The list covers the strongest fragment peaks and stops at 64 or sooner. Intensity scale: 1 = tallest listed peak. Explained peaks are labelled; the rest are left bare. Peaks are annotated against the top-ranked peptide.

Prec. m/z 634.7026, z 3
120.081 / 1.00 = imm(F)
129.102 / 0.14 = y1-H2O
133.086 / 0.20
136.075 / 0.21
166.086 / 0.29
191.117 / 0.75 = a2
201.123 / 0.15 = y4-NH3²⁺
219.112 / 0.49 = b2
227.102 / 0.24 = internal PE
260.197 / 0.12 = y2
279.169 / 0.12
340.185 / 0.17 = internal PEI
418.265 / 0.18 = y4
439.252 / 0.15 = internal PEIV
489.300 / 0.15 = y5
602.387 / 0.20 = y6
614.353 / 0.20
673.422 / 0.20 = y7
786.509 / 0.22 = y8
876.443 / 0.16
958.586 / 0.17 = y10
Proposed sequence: AFVTSPEIVTALAIAGTLK (highly likely)
Mods: none; Chemical formula: C88H148N20O26; Precursor error: -0.7 ppm; Organism: Mus musculus

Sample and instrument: Derived from Mus musculus. Conditions of this sample: material: kidney mitochondrial membranes; genotype: Ndufs4 knockout (-/-); health: Leigh syndrome model; time: age 4-5 weeks. The protease here was trypsin. Mass spectrometer Q Exactive HF, fragmentation HCD.